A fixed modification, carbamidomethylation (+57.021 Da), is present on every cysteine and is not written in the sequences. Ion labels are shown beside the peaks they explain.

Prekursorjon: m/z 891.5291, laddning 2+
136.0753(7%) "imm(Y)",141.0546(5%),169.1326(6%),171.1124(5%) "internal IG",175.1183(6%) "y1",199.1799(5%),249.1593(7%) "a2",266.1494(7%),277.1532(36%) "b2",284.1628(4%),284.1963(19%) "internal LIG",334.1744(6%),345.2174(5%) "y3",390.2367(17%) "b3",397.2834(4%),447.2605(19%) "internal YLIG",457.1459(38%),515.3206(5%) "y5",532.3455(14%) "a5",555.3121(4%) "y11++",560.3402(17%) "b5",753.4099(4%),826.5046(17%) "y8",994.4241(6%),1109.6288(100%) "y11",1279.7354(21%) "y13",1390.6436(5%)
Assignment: LYLIGIPGEPTIVAGLR, confident, 99%
Modified residues: none; Measured neutral mass: 1781.044 Da; Order taken from the database: L1-Y2, P7-E9, P10-I12, V13-A14, G15-L16

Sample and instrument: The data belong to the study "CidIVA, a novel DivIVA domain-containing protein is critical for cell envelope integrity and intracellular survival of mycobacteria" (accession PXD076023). Recorded for this sample: organism: Mycobacterium smegmatis; material: cell lysate immunoprecipitate; treatment: anti-FLAG pull-down; time: 12 h growth. The protease here was trypsin. The peptide ions were fragmented by HCD; the mass spectrometer was orbitrap.